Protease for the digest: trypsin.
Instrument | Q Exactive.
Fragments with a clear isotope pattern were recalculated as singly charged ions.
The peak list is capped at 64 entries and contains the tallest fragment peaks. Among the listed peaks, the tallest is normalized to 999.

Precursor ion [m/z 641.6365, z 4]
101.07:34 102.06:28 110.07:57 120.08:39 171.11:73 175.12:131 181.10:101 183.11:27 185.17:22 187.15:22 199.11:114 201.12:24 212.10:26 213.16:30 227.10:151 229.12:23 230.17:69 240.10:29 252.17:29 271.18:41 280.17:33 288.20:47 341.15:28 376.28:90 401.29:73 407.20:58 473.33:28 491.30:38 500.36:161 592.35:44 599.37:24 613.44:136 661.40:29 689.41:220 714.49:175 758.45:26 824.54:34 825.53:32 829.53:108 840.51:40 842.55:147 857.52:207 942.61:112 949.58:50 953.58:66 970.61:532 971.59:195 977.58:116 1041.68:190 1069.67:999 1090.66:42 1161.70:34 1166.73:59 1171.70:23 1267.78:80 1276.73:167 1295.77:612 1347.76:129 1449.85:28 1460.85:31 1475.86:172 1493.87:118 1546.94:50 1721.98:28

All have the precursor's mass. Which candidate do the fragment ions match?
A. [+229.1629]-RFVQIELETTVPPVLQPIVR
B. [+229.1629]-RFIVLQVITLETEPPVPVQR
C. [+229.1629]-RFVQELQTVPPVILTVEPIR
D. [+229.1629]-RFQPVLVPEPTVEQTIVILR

Select D ([+229.1629]-RFQPVLVPEPTVEQTIVILR).

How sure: confident, 99%
Peak annotations: 101.07 -> immonium Q | 102.06 -> immonium E | 120.08 -> immonium F | 171.11 -> int(PT-CO) | 175.12 -> y1+ | 181.10 -> int(PT-H2O) | 183.11 -> int(TV-H2O) | 185.17 -> int(VL-CO) | 199.11 -> int(PT) | 201.12 -> int(TV) | 213.16 -> int(VL) | 227.10 -> int(PE) | 229.12 -> int(VE) | 230.17 -> intact tag | 271.18 -> y2-NH3+ | 288.20 -> y2+ | 401.29 -> y3+ | 500.36 -> y4+ | 613.44 -> y5+ | 661.40 -> b3+ | 714.49 -> y6+ | 758.45 -> b4+ | 824.54 -> y7-H2O+ | 825.53 -> y7-NH3+ | 829.53 -> a5+ | 842.55 -> y7+ | 857.52 -> b5+ | 942.61 -> a6+ | 953.58 -> b6-NH3+ | 970.61 -> b6+ | 971.59 -> y8+ | 1041.68 -> a7+ | 1069.67 -> b7+ | 1166.73 -> b8+ | 1171.70 -> y10+ | 1267.78 -> a9+ | 1295.77 -> b9+ | 1475.86 -> b11-H2O+ | 1493.87 -> b11+ | 1721.98 -> b13+